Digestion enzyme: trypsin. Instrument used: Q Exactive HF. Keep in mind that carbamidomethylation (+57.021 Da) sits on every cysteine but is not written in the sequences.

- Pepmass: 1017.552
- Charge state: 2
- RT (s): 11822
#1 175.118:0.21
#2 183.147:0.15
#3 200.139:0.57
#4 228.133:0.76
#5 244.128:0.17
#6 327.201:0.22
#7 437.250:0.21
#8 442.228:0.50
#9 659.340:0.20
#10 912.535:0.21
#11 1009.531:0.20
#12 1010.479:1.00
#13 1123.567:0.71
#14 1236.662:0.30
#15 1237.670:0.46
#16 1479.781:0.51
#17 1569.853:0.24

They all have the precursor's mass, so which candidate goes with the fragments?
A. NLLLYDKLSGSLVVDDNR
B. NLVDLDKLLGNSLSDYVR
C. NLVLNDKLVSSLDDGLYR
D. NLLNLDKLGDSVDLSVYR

B

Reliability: 90%
Peak assignments: 175.118 [y1+], 200.139 [a2+], 228.133 [b2+], 244.128 [int(DK)], 327.201 [b3+], 437.250 [y3+], 442.228 [b4+], 1010.479 [y9+], 1123.567 [y10+], 1236.662 [y11+], 1237.670 [y11+ 13C], 1479.781 [y13+]